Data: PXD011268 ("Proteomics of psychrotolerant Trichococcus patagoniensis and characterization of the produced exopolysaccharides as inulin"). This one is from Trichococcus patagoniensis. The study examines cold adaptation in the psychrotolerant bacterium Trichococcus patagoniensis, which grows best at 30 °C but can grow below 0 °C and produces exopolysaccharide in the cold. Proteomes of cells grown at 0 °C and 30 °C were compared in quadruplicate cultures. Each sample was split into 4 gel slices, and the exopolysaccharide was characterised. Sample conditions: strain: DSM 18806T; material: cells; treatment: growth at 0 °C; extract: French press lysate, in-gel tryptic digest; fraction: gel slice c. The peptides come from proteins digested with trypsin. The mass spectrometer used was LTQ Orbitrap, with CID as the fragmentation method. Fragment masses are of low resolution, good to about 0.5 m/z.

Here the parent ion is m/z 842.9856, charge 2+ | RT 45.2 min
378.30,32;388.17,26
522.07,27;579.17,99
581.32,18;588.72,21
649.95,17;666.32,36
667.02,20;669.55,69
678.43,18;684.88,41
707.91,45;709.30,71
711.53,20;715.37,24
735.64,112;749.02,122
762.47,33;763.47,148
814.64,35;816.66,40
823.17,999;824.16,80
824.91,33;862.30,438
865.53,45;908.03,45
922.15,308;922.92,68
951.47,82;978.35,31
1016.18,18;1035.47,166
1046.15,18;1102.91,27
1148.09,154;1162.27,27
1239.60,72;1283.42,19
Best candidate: ALAPALLLVPGM(ox)SLM(ox)R
Chance of being right: 90%
Mods: oxidation on M12 and oxidation on M15
Precursor error: +8.9 ppm
Intensity explained: 62%
Bonds covered: 6 of 15
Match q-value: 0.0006
Protein: O-antigen/teichoic acid export membrane protein (C8U37_109143, A0A2T5IKN8)
Position in protein: 145-160
Taxon: Trichococcus patagoniensis
Observed mass: 1683.957 Da
Order not shown by the fragments: A1-A3, A5-L7, P10-M12, S13-R16
Assignments:
378.30,32 "none";388.17,26 "none"
522.07,27 "y4";579.17,99 "none"
581.32,18 "none";588.72,21 "none"
649.95,17 "none";666.32,36 "none"
667.02,20 "y12^2";669.55,69 "none"
678.43,18 "none";684.88,41 "none"
707.91,45 "none";709.30,71 "y6-17"
711.53,20 "none";715.37,24 "y13^2"
735.64,112 "none";749.02,122 "none"
762.47,33 "none";763.47,148 "b8"
814.64,35 "none";816.66,40 "none"
823.17,999 "y7";824.16,80 "y7 M+1"
824.91,33 "none";862.30,438 "b9"
865.53,45 "none";908.03,45 "none"
922.15,308 "y8";922.92,68 "none"
951.47,82 "none";978.35,31 "none"
1016.18,18 "none";1035.47,166 "y9"
1046.15,18 "none";1102.91,27 "none"
1148.09,154 "none";1162.27,27 "none"
1239.60,72 "none";1283.42,19 "none"